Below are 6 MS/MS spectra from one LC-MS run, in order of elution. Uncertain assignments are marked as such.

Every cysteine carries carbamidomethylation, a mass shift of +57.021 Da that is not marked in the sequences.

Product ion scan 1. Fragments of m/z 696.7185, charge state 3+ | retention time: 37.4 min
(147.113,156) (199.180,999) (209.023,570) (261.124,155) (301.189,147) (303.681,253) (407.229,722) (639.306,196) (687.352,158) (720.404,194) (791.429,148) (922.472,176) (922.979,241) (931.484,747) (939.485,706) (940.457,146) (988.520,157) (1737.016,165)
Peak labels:
y(1)+: 147.113
y(3)+: 407.229
y(5)++: 303.681
y(6)+: 720.404
y(16)++: 931.484
y(16)-H2O++: 922.472
y(16)-NH3++: 922.979
a(2)+: 199.180
int. PY: 261.124
Best hit: IIDDKELKDNLANAKPYK (high)

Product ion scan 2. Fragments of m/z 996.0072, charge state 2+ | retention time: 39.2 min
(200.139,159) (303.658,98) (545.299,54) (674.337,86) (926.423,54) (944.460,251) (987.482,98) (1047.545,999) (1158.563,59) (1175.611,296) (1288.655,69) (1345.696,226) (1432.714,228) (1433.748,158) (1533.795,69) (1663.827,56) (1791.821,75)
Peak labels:
y(5)+: 545.299
y(6)+: 674.337
y(9)+: 1047.545
y(10)+: 1175.611
y(12)+: 1345.696
y(13)+: 1432.714
y(14)+: 1533.795
b(2)+: 200.139
b(9)+: 944.460
y(10)-NH3+: 1158.563
prec-NH3++: 987.482
Best hit: AKEETSGLQPYLEVEAAR (high)

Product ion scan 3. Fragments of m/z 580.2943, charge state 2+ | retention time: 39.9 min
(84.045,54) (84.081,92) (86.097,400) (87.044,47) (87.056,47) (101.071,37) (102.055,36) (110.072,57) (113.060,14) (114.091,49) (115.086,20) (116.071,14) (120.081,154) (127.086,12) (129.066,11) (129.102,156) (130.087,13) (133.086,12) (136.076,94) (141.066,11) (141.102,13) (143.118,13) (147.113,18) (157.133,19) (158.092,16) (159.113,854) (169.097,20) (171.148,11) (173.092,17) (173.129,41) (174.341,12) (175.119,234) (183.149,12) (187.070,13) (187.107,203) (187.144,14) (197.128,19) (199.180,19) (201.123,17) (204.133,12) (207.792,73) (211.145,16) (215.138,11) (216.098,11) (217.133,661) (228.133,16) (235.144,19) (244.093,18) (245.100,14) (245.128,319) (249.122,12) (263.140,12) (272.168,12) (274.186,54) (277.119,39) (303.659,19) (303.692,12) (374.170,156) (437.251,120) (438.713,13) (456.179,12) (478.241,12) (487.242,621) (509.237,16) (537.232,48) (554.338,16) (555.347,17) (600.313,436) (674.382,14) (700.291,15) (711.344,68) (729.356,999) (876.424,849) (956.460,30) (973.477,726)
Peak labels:
y(1)+: 175.119
y(2)+: 274.186
y(3)+: 437.251
y(4)+: 600.313
y(5)+: 729.356
y(6)+: 876.424
y(6)++: 438.713
y(7)+: 973.477
y(7)++: 487.242
b(2)+: 187.107
y(1)-NH3+: 158.092
y(5)-H2O+: 711.344
y(7)-H2O++: 478.241
b(2)-H2O+: 169.097
a(2)+: 159.113
int. VP: 197.128
int. PF-CO: 217.133
int. YV-CO: 235.144
int. PF: 245.128
int. FE-CO: 249.122
int. YV: 263.140
int. FE: 277.119
int. PFE: 374.170
int. EYY: 456.179
int. PFEY: 537.232
Imm-E-H2O: 84.045
Imm-E: 102.055
Imm-F: 120.081
Imm-Y: 136.076
Best hit: SVPFEYYVR (very high)

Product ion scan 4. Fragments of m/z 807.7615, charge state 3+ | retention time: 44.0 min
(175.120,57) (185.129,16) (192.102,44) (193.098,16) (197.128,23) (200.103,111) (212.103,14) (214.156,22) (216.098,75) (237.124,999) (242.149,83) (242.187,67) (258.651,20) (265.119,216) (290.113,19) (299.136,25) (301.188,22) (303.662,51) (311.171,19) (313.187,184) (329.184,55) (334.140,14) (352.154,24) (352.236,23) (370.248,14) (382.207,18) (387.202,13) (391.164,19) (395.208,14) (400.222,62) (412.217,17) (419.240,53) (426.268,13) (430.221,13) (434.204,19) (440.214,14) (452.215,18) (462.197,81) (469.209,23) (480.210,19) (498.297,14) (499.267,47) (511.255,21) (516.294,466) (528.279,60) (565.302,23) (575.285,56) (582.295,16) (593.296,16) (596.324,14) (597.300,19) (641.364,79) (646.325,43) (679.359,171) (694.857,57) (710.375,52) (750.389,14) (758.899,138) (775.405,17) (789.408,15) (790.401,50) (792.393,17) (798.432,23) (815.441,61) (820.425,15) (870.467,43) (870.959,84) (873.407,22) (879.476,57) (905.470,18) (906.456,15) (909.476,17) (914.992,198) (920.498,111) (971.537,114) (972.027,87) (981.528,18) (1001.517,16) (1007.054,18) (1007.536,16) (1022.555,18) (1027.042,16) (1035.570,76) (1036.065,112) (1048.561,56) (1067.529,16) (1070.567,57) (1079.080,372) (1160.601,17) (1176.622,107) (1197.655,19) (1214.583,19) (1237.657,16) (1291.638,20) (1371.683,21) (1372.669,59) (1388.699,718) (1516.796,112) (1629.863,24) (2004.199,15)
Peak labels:
y(1)+: 175.120
y(3)+: 419.240
y(4)+: 516.294
y(4)++: 258.651
y(5)+: 679.359
y(7)+: 920.498
y(8)+: 1048.561
y(9)+: 1176.622
y(10)+: 1291.638
y(10)++: 646.325
y(11)+: 1388.699
y(11)++: 694.857
y(12)+: 1516.796
y(12)++: 758.899
y(13)+: 1629.863
y(13)++: 815.441
y(14)++: 879.476
y(15)++: 914.992
y(16)++: 971.537
y(17)++: 1007.054
y(18)++: 1035.570
y(19)++: 1079.080
y(20)++: 1160.601
b(2)+: 265.119
b(3)+: 352.154
b(5)+: 480.210
b(6)+: 593.296
b(8)+: 792.393
b(9)+: 905.470
y(4)-NH3+: 499.267
y(6)-NH3+: 790.401
y(11)-NH3+: 1371.683
y(12)-NH3++: 750.389
y(14)-H2O++: 870.467
y(14)-NH3++: 870.959
y(18)-NH3++: 1027.042
y(19)-NH3++: 1070.567
b(3)-H2O+: 334.140
b(4)-H2O+: 391.164
b(5)-H2O+: 462.197
b(6)-H2O+: 575.285
a(2)+: 237.124
a(5)+: 452.215
a(6)+: 565.302
int. AL: 185.129
int. AQ: 200.103
int. QL-CO: 214.156
int. SGA: 216.098
int. QL: 242.149
int. LK: 242.187
int. LAQ: 313.187
int. SGAL: 329.184
int. QLK: 370.248
int. PDQQ: 469.209
y(18)++ isotope: 1036.065
Best hit: TYSGALAQLKPDQQIQYPPFR (low); alternatively TYSGAIAQLKPDQQIQYPPFR (low)
Leucine and isoleucine cannot be told apart here.

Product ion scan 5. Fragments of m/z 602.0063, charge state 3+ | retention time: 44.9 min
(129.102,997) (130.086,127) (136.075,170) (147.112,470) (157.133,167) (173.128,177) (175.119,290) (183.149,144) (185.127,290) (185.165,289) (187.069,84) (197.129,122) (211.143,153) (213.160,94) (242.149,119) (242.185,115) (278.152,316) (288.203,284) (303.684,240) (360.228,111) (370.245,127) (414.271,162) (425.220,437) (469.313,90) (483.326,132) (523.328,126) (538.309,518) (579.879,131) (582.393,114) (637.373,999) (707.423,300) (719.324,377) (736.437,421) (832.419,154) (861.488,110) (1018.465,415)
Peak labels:
y(1)+: 147.112
y(2)+: 278.152
y(3)+: 425.220
y(4)+: 538.309
y(5)+: 637.373
y(6)+: 736.437
b(2)+: 242.185
b(3)+: 370.245
b(4)+: 483.326
b(5)+: 582.393
y(1)-H2O+: 129.102
y(1)-NH3+: 130.086
int. IV-CO: 185.165
int. IV: 213.160
int. QI: 242.149
int. VLF: 360.228
int. KQIV: 469.313
Best hit: IKQIVDENQVVLFMK (very high)

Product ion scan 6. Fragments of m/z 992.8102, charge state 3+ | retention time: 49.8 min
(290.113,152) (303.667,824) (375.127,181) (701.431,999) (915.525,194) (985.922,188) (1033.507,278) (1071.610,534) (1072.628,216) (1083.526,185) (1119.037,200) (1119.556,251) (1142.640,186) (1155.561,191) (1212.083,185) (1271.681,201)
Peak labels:
y(6)+: 701.431
y(8)+: 915.525
y(10)+: 1071.610
y(11)+: 1142.640
y(12)+: 1271.681
y(20)++: 1083.526
y(21)++: 1119.037
b(4)-NH3+: 375.127
Best hit: GNYGYNAATGEYVDMVEAGVVDPTKVTR (high)

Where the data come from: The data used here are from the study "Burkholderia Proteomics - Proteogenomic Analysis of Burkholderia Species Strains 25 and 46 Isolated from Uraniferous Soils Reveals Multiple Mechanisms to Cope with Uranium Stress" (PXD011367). The biological source of the sample is Burkholderia sp. H5.7(2011). Two Burkholderia strains isolated from uranium-contaminated soil were grown in microcosms with or without uranyl nitrate to study how they cope with uranium stress. Cell proteomes from treated and untreated cultures at day 1, the time of maximum uranium depletion, were compared by label-free shotgun proteomics alongside genome sequencing. Recorded for this sample: strain: SRS-46; genome: SAMN08567954; material: cells; treatment: uranyl nitrate; dose: 1000 µM uranium; time: 1 day; medium: 4 M medium with 0.04% yeast extract. Protease for the digest: trypsin. MS instrument: Q Exactive.